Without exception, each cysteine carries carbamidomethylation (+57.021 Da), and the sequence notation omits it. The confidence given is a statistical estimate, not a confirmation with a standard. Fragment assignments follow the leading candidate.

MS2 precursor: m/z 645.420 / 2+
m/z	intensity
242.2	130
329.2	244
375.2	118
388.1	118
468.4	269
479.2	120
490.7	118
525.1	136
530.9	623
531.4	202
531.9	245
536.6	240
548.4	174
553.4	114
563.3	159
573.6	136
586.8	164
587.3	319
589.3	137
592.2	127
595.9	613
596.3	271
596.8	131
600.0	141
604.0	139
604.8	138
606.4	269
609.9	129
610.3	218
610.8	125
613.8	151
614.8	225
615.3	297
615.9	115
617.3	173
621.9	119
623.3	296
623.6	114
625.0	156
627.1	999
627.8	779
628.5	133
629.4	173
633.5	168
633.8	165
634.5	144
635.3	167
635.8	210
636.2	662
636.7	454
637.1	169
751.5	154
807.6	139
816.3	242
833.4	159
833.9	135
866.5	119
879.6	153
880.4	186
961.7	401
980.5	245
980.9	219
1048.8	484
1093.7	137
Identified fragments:
| m/z | ion |
|---|---|
| 636.2 | p-H2O^2+ |
| 1048.8 | y10 |
| 961.7 | y9 |
| 468.4 | y4 |
| 329.2 | b3 |
| 751.5 | y7 |
| 525.1 | y10^2+ |
| 242.2 | b2 |
ID: LKSPLVAIPVPR (prob. 0.80); alternatively LKSPLVALPVPR (prob. 0.10)
Observed mass: 1288.825 Da

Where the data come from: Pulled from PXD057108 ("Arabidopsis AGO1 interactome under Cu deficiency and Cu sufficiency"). Sample species: Arabidopsis thaliana. Sample conditions: strain: Col-0; material: seedlings; time: 12 days growth; extract: Strep-Tactin affinity purification of TST-AGO1 complexes. Proteins were subjected to digestion with trypsin. How were the spectra acquired? On Orbitrap Fusion, using CID. Fragment m/z values are accurate only to about 0.5.